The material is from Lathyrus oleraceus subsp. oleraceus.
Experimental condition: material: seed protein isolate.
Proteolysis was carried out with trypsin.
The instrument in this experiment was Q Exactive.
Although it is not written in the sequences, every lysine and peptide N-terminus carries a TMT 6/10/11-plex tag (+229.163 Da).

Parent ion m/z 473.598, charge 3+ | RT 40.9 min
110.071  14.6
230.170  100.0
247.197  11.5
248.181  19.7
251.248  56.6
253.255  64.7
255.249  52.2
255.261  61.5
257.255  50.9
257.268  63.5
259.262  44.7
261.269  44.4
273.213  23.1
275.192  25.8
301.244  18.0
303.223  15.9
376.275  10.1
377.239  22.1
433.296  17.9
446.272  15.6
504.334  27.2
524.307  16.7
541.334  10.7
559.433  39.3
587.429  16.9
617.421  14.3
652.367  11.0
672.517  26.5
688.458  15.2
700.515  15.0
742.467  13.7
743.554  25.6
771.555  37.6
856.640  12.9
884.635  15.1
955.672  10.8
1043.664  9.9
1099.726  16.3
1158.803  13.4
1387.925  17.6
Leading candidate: FFQSPHASLR [90%]
Modifications: only the fixed ones; Molecular formula: C63[13C]4H100N17[15N]O16; Calculated mass: 1417.7669 Da; Share of listed intensity explained: 16%; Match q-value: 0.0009; Protein: Transportin-1 (KIW84_066257, A0A9D4WHM3)
Fragment annotation:
| m/z | ion |
|---|---|
| 110.07 | immonium H |
| 230.17 | cleaved tag |
| 377.24 | b1 |
| 446.27 | y4 |
| 524.31 | b2 |
| 652.37 | b3 |